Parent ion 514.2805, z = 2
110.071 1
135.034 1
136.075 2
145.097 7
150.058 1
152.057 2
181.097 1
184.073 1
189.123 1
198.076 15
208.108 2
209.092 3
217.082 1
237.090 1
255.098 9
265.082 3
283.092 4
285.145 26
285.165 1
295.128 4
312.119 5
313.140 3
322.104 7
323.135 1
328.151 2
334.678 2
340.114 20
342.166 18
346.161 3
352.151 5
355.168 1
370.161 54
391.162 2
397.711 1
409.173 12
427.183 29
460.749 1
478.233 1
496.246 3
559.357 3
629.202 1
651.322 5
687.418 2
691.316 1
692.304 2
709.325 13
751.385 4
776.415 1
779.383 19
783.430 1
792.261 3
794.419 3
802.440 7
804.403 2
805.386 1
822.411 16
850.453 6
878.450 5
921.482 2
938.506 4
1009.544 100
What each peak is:
- y2 +VA, 189.123
- y5 +TRI, 559.357
- y6 +Q, 687.418
- y7 +D, 802.440
- b8, 938.506
- b2-H2O, 208.108
- b2-NH3, 209.092
- b3-H2O, 323.135
- b6-NH3, 709.325
- b6-NH3^2, 355.168
- b7-NH3, 822.411
- b8-NH3, 921.482
- b8-H2O^2, 460.749
Top hit: QPDQTRIVA (confidence 90%)
PTMs: none
Precursor mass error: +0.6 ppm
Bond coverage: 5 of 8
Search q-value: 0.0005
Protein's organism: Homo sapiens
Neutral mass: 1026.546 Da

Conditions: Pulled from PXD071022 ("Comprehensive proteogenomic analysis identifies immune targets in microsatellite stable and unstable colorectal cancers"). Sample from Homo sapiens. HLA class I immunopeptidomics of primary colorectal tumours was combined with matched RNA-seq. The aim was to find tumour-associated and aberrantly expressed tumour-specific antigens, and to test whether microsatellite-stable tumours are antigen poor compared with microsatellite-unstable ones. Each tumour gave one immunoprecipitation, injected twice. Experimental condition: material: primary tumor tissue (rectum); clinical group: rectum adenocarcinoma; extract: HLA class I peptides (W6/32 immunoprecipitation). Was there a digestion step? No, the peptides were measured without protease treatment. Instrument = Orbitrap Ascend.